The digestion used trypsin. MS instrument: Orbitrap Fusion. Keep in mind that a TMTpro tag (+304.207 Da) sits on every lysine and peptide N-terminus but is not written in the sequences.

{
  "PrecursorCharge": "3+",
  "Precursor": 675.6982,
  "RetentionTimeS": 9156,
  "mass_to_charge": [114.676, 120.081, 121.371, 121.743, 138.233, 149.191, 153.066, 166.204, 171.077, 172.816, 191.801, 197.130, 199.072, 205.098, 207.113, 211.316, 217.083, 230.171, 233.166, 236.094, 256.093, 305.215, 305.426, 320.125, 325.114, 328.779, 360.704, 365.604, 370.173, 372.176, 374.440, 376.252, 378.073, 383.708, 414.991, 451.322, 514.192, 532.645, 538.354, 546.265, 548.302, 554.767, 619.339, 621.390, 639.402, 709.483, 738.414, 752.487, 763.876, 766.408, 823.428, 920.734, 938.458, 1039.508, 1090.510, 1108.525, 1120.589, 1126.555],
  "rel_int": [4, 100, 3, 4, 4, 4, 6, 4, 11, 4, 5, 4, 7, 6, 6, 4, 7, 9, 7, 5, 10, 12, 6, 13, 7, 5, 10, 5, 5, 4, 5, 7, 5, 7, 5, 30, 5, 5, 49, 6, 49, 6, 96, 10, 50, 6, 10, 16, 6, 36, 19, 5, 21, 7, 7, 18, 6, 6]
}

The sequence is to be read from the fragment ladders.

Converting the precursor at m/z 675.6982 (3+) to neutral mass gives 2024.073 Da.

The y ions, taken from the C-terminus, build up from water plus a proton (19.018):
y1 451.322: +432.304 = K(+304.21)
y2 538.354: +87.032 = S
y3 639.402: +101.048 = T
y4 752.487: +113.085 = L/I
MH+ exceeds the last y ion by 1272.59, corresponding to an unread stretch

b series, reading in from the N-terminus, initial value a proton (1.007):
b1 376.252: +375.245 = A with the terminal +304.21
b3 548.302: +172.050 = a gap (could be D + G, in either order)
b4 619.339: +71.037 = A
b5 766.408: +147.069 = F
b6 823.428: +57.020 = G
b7 938.458: +115.030 = D
b8 1039.508: +101.050 = T

Across the two ladders, b 1039.508 to the complement of y 752.487: 234.09 = a gap (could be A + Y, or F + S, or H + P, in either order)

That gives A(172.050 Da)AFGDT(234.09 Da)LTSK; these steps do not settle the rest. L is written for L/I.

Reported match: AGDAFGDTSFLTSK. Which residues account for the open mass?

GD accounts for the 172.050 gap (calc. 172.048).
SF accounts for the 234.09 gap (calc. 234.100).
The peptide's calculated mass is 2024.071 Da.

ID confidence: confident, 99%
Identified fragments:
ion	m/z
Imm-F	120.08
internal-DT-H2O	199.07
internal-FG	205.10
internal-DT	217.08
cleaved tag	305.22
internal-FGD	320.13
b1	376.25
y1	451.32
y2	538.35
b3	548.30
b4	619.34
y3-H2O	621.39
y3	639.40
a5	738.41
y4	752.49
b5	766.41
b6	823.43
b7	938.46
b8	1039.51
b9-H2O	1108.53